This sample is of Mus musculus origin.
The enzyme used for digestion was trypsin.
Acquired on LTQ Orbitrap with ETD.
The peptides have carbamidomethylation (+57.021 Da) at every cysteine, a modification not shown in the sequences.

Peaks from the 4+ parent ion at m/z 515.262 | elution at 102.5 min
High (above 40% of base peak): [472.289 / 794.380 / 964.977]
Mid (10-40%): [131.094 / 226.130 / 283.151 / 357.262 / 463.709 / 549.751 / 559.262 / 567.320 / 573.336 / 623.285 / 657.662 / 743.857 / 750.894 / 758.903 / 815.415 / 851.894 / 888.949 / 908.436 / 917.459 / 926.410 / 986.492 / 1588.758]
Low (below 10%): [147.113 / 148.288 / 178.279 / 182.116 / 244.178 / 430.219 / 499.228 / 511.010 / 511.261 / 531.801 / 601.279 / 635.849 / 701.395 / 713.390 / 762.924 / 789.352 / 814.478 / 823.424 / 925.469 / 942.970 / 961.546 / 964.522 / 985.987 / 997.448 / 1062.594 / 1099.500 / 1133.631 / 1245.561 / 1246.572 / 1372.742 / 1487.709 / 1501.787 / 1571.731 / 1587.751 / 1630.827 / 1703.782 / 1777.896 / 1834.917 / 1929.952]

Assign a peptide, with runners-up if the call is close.
* AHGFEETHATFLQTDLLK (confidence 0.99)

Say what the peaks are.
147.113 = y1 +K; 131.094 = z1 +K; 244.178 = z2 +L; 357.262 = z3 +L; 472.289 = z4 +D; 573.336 = z5 +T; 701.395 = z6 +Q; 814.478 = z7 +L; 961.546 = z8 +F; 1062.594 = z9 +T; 531.801 = z9²⁺; 1133.631 = z10 +A; 567.320 = z10²⁺; 635.849 = z11²⁺ +H; 750.894 = z13²⁺ +ET; 815.415 = z14²⁺ +E; 888.949 = z15²⁺ +F; 917.459 = z16²⁺ +G; 985.987 = z17²⁺ +H; 657.662 = z17³⁺; 226.130 = c2 +AH; 283.151 = c3 +G; 430.219 = c4 +F; 559.262 = c5 +E; 789.352 = c7 +ET; 926.410 = c8 +H; 463.709 = c8²⁺; 997.448 = c9 +A; 499.228 = c9²⁺; 549.751 = c10²⁺ +T; 1245.561 = c11 +F; 623.285 = c11²⁺; 743.857 = c13²⁺ +LQ; 1587.751 = c14 +T; 794.380 = c14²⁺; 851.894 = c15²⁺ +D; 908.436 = c16²⁺ +L; 964.977 = c17²⁺ +L; 1372.742 = z12+H; 1501.787 = z13+H; 1630.827 = z14+H; 1777.896 = z15+H; 1834.917 = z16+H; 1246.572 = c11 M+1

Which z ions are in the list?
z1, z2, z3, z4, z5, z6, z7, z8, z9, z10, z11, z13, z14, z15, z16 and z17.

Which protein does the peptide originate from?
Zinc finger ZZ-type and EF-hand domain-containing protein 1 (Zzef1, Q5SSH7), residues 2328 to 2345.

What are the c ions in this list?
c2, c3, c4, c5, c7, c8, c9, c10, c11, c13, c14, c15, c16 and c17.